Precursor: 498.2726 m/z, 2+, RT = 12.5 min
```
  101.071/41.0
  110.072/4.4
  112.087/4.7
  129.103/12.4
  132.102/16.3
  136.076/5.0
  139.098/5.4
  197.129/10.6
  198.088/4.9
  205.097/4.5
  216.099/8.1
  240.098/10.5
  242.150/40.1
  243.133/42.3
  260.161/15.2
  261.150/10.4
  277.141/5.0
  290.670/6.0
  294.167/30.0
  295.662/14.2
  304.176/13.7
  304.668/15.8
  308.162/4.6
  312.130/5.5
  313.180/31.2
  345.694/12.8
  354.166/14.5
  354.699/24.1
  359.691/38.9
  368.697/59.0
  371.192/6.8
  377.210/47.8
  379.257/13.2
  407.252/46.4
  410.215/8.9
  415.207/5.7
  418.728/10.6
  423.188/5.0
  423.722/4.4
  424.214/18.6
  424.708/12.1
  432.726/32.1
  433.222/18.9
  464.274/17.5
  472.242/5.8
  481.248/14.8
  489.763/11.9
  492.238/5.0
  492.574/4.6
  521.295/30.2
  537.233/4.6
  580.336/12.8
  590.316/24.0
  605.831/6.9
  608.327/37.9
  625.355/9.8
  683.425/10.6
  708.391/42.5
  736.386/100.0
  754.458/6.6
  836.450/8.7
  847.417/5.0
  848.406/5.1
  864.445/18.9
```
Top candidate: RHLGGSQQL
Reliability: confident, 99%
Molecular formula: C41H70N16O13
Explained intensity: 69%
Cleavages seen: 7 of 8
From protein: Semenogelin-1 (SEMG1, P04279)
Position in protein: 98-106
Measured neutral mass: 994.531 Da
Specificity: one end was not made by the enzyme
Matched peaks:
```
  101.071/41.0 (immonium Q)
  110.072/4.4 (immonium H)
  112.087/4.7 (immonium R-NH3)
  129.103/12.4 (unknown)
  132.102/16.3 (y(1))
  136.076/5.0 (unknown)
  139.098/5.4 (unknown)
  197.129/10.6 (unknown)
  198.088/4.9 (int(SQ-H2O))
  205.097/4.5 (unknown)
  216.099/8.1 (int(SQ))
  240.098/10.5 (unknown)
  242.150/40.1 (y(2)-H2O)
  243.133/42.3 (y(2)-NH3)
  260.161/15.2 (y(2))
  261.150/10.4 (b(5)²⁺)
  277.141/5.0 (b(2)-NH3)
  290.670/6.0 (unknown)
  294.167/30.0 (b(2))
  295.662/14.2 (b(6)-H2O²⁺)
  304.176/13.7 (unknown)
  304.668/15.8 (b(6)²⁺)
  308.162/4.6 (unknown)
  312.130/5.5 (unknown)
  313.180/31.2 (unknown)
  345.694/12.8 (unknown)
  354.166/14.5 (unknown)
  354.699/24.1 (unknown)
  359.691/38.9 (b(7)-H2O²⁺)
  368.697/59.0 (b(7)²⁺)
  371.192/6.8 (y(3)-NH3)
  377.210/47.8 (unknown)
  379.257/13.2 (a(3))
  407.252/46.4 (b(3))
  410.215/8.9 (unknown)
  415.207/5.7 (unknown)
  418.728/10.6 (unknown)
  423.188/5.0 (unknown)
  423.722/4.4 (b(8)-H2O²⁺)
  424.214/18.6 (b(8)-NH3²⁺)
  424.708/12.1 (unknown)
  432.726/32.1 (b(8)²⁺)
  433.222/18.9 (unknown)
  464.274/17.5 (b(4))
  472.242/5.8 (unknown)
  481.248/14.8 (unknown)
  489.763/11.9 (precursor-NH3²⁺)
  492.238/5.0 (unknown)
  492.574/4.6 (unknown)
  521.295/30.2 (b(5))
  537.233/4.6 (unknown)
  580.336/12.8 (a(6))
  590.316/24.0 (b(6)-H2O)
  605.831/6.9 (unknown)
  608.327/37.9 (b(6))
  625.355/9.8 (unknown)
  683.425/10.6 (unknown)
  708.391/42.5 (a(7))
  736.386/100.0 (b(7))
  754.458/6.6 (unknown)
  836.450/8.7 (a(8))
  847.417/5.0 (b(8)-NH3)
  848.406/5.1 (unknown)
  864.445/18.9 (b(8))
```

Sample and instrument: Sample: Homo sapiens. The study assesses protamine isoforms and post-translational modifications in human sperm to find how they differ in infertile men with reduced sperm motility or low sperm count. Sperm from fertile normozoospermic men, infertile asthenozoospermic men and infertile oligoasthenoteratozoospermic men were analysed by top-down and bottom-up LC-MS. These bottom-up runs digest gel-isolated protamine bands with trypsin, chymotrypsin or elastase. Digestion: chymotrypsin. Spectra from Orbitrap Fusion Lumos.